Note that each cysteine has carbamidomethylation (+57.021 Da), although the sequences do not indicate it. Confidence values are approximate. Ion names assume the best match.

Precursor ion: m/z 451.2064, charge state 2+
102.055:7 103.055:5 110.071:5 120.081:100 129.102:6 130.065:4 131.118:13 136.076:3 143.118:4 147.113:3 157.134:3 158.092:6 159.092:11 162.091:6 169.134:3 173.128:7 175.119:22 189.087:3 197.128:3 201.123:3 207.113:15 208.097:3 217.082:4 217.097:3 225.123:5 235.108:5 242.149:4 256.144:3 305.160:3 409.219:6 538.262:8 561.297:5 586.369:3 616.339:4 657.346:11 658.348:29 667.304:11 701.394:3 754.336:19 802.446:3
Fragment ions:
y1 +R: 175.119
y3 +SF: 409.219
y4 +E: 538.262
y5 +E: 667.304
y6 +S: 754.336
b2 +FS: 235.108
y1-NH3: 158.092
y2-NH3: 305.160
b2-H2O: 217.097
a2: 207.113
internal-SE-CO: 189.087
internal-SE: 217.082
imm. E: 102.055
imm. F: 120.081
Sequence: FSEESFR
Assignment confidence: 99%
Mods: none
Chemical formula: C40H56N10O14
Precursor mass error: +0.6 ppm
Intensity explained: 58%
Cleavages seen: 5 of 6
Precursor neutral mass: 900.398 Da

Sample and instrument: The sample comes from Synechococcus elongatus PCC 7942 = FACHB-805. Isolated thylakoid membranes digested in-solution with trypsin (Rapigest, ammonium bicarbonate), C18 StageTip desalting; nanoLC-MS/MS on a Q Exactive in data-dependent top-10 mode; label-free quantification in Progenesis QI. Sample conditions: strain: PCC 7942; material: isolated thylakoid membranes; genotype: wild type; medium: BG11; treatment: growth light (40 µmol photons m-2 s-1); time: 14 days. The protease here was trypsin. The mass spectrometer was Q Exactive.